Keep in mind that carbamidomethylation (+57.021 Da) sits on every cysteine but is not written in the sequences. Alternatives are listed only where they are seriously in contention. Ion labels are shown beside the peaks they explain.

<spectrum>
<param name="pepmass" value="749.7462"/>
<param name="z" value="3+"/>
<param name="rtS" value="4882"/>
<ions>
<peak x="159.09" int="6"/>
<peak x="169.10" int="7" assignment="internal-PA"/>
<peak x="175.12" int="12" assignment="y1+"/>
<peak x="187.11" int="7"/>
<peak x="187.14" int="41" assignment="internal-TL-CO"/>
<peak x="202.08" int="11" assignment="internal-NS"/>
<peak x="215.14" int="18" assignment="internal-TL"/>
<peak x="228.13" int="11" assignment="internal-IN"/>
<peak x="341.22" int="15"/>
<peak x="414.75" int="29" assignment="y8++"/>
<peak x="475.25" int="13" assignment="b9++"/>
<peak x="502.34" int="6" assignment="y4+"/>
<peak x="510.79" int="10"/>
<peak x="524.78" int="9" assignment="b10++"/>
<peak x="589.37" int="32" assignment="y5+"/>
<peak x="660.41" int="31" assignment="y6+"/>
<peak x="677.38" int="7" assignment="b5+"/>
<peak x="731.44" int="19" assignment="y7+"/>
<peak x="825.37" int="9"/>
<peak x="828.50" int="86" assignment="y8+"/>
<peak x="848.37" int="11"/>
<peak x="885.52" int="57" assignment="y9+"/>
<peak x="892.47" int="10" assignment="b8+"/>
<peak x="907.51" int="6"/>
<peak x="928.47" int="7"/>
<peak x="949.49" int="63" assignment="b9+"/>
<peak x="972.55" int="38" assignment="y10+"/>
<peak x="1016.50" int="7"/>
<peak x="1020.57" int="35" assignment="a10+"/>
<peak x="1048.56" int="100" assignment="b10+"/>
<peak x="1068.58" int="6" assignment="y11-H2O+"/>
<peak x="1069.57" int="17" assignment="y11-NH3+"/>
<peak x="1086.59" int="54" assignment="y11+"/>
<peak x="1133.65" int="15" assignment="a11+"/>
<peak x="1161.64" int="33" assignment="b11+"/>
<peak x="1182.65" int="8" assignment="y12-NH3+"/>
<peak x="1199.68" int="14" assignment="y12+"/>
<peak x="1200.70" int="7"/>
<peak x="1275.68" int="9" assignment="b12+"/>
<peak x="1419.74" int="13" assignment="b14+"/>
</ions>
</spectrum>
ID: RPIFYTGGGVINSGPAASTLLR
Reliability: almost certain
Mods: none
Calculated mass: 2246.2172 Da

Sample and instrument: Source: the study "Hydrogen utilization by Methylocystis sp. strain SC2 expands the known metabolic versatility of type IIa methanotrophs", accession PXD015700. The sample comes from Methylocystis hydrogenophila. Experimental condition: strain: SC2; material: cells. The enzyme used for digestion was trypsin. Spectra from Q Exactive.